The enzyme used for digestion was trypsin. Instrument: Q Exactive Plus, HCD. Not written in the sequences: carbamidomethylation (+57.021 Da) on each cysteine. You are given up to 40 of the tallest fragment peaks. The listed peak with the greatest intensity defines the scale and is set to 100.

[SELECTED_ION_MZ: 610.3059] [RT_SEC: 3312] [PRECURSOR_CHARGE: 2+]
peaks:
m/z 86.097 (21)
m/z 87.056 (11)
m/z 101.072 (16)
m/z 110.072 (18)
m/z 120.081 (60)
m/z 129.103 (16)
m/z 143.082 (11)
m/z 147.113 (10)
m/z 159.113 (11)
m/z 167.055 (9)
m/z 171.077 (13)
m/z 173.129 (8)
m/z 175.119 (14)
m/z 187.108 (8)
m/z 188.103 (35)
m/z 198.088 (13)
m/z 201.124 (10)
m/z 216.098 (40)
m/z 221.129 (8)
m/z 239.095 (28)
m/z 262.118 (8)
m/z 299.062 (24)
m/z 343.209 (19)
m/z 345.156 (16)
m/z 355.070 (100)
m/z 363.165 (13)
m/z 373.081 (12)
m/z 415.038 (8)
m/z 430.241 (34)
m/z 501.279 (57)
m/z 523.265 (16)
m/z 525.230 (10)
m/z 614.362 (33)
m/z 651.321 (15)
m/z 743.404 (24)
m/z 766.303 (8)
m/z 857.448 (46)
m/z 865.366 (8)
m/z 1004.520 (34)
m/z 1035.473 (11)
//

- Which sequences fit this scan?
  NTFNELASPAR [99%]

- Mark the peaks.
  175.119 (y1+ +R), 343.209 (y3+ +PA), 430.241 (y4+ +S), 501.279 (y5+ +A), 614.362 (y6+ +L), 743.404 (y7+ +E), 857.448 (y8+ +N), 1004.520 (y9+ +F), 216.098 (b2+ +NT), 363.165 (b3+ +F), 198.088 (b2-H2O+), 345.156 (b3-H2O+), 87.056 (a1+), 188.103 (a2+), 262.118 (internal FN), 86.097 (L/I immonium), 120.081 (F immonium)

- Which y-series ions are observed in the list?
  y1, y3, y4, y5, y6, y7, y8 and y9.

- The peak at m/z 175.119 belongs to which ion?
  What appears at m/z 175.119 is y1+, namely the last residue (R), charge 1+.